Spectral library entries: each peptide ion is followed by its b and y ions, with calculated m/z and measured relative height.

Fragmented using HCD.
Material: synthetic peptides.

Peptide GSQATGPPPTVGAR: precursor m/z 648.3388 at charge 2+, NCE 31
145.0608 = 2% b2
175.1190 = 3% y1
273.1194 = 17% b3
303.1775 = 10% y3
344.1565 = 14% b4
349.2032 = 4% y7^2
397.7296 = 17% y8^2
402.2459 = 2% y4
426.2403 = 2% y9^2
445.2041 = 10% b5
502.2256 = 7% b6
600.3464 = 8% y6
697.3992 = 20% y7
794.4519 = 100% y8
851.4734 = 90% y9
952.5211 = 57% y10
1023.5582 = 21% y11

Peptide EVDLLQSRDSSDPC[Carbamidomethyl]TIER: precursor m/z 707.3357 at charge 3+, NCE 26
175.1190 = 3% y1
229.1183 = 15% b2
304.1616 = 2% y2
344.1452 = 12% b3
388.1920 = 57% y6^2
417.2456 = 3% y3
445.7055 = 7% y7^2
457.2293 = 9% b4
518.2933 = 8% y4
570.3134 = 5% b5
572.2856 = 1% b10^2
668.3015 = 7% y11^2
673.3151 = 4% b12^2
678.3239 = 7% y5
698.3719 = 2% b6
711.8175 = 47% y12^2
775.3767 = 70% y6
775.8468 = 100% y13^2
832.3889 = 89% y14^2
888.9309 = 23% y15^2
890.4036 = 11% y7
946.4443 = 93% y16^2
977.4357 = 5% y8
995.9786 = 3% y17^2
1064.4677 = 2% y9
1179.4946 = 2% y10
1230.5961 = 1% b11
1345.6230 = 6% b12

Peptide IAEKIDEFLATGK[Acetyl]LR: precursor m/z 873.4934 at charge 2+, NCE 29
175.1190 = 10% y1
185.1284 = 22% b2
288.2030 = 5% y2
314.1711 = 22% b3
442.2660 = 24% b4
458.3085 = 2% y3
515.3300 = 14% y4
555.3501 = 37% b5
616.3777 = 30% y5
670.3770 = 15% b6
687.4148 = 49% y6
716.9116 = 30% y12^2
781.4329 = 25% y13^2
799.4196 = 11% b7
800.4988 = 38% y7
816.9514 = 14% y14^2
946.4880 = 11% b8
947.5673 = 37% y8
1059.5721 = 10% b9
1076.6099 = 28% y9
1130.6093 = 5% b10
1191.6368 = 100% y10
1231.6569 = 1% b11
1304.7208 = 58% y11
1432.8158 = 4% y12
1561.8584 = 2% y13

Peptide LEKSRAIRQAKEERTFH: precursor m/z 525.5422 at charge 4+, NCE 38
156.0768 = 100% y1
243.1339 = 6% b2
280.6506 = 6% y4^2
303.1452 = 9% y2
316.1629 = 2% y7^3
345.1719 = 37% y5^2
404.1928 = 3% y3
470.9440 = 2% b12^3
477.7958 = 6% b8^2
565.9919 = 8% b14^3
576.9799 = 5% y14^3
599.6745 = 11% b15^3
619.6782 = 32% y15^3
641.3911 = 11% b11^2
648.6973 = 17% b16^3
651.3391 = 9% y10^2
662.6924 = 49% y16^3
689.3365 = 5% y5
705.9124 = 17% b12^2
743.3997 = 3% y12^2
770.4337 = 3% b13^2
818.3792 = 5% y6

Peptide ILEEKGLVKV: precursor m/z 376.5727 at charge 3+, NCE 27
118.0863 = 26% y1
227.1754 = 18% b2
246.1812 = 78% y2
322.2287 = 5% y6^2
345.2496 = 14% y3
386.7500 = 15% y7^2
451.2713 = 33% y8^2
458.3337 = 3% y4
507.8133 = 100% y9^2
515.3552 = 36% y5
643.4501 = 26% y6
670.3770 = 30% b6
772.4927 = 47% y7
901.5353 = 23% y8

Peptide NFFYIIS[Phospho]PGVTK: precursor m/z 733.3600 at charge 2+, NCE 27
147.1128 = 6% y1
248.1605 = 12% y2
262.1186 = 62% b2
409.1870 = 100% b3
447.7384 = 2% y8^2
501.3031 = 40% y5
529.2701 = 3% y9^2
572.2504 = 24% b4
602.8043 = 5% y10^2
668.3015 = 32% y6
685.3344 = 10% b5
781.3856 = 33% y7
798.4185 = 3% b6
894.4696 = 51% y8
1057.5330 = 72% y9
1204.6013 = 51% y10

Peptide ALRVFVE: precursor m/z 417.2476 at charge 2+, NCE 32
148.0604 = 57% y1
185.1284 = 2% b2
247.1288 = 10% y2
294.1868 = 2% b5^2
341.2296 = 19% b3
440.2980 = 18% b4
587.3664 = 100% b5
649.3668 = 11% y5
686.4348 = 26% b6
762.4509 = 3% y6

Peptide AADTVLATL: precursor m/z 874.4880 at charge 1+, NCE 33
132.1019 = 1% y1
143.0815 = 24% b2
233.1496 = 29% y2
258.1085 = 38% b3
304.1867 = 4% y3
359.1561 = 100% b4
417.2708 = 3% y4
458.2245 = 74% b5
571.3086 = 33% b6
642.3457 = 8% b7
743.3934 = 4% b8

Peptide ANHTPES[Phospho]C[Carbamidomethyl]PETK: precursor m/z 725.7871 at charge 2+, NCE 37
147.1128 = 20% y1
248.1605 = 63% y2
323.1462 = 100% b3
424.1939 = 77% b4
474.2558 = 79% y4
634.2865 = 17% y5
650.2892 = 22% b6
1027.3802 = 24% y8

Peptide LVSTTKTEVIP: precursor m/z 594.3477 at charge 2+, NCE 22
116.0706 = 100% y1
213.1598 = 16% b2
229.1547 = 11% y2
300.1918 = 2% b3
430.7398 = 2% b8^2
480.2740 = 18% b9^2
502.2871 = 1% b5
536.8160 = 15% b10^2
787.4560 = 1% y7
860.4724 = 17% b8
888.5037 = 1% y8
959.5408 = 50% b9
975.5357 = 13% y9
1072.6249 = 87% b10

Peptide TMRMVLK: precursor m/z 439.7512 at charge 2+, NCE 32
147.1128 = 66% y1
233.0954 = 2% b2
260.1969 = 20% y2
260.6222 = 9% b4^2
310.1564 = 4% b5^2
359.2653 = 1% y3
389.1966 = 14% b3
520.2371 = 28% b4
619.3054 = 100% b5
646.4069 = 9% y5
732.3895 = 65% b6
777.4474 = 5% y6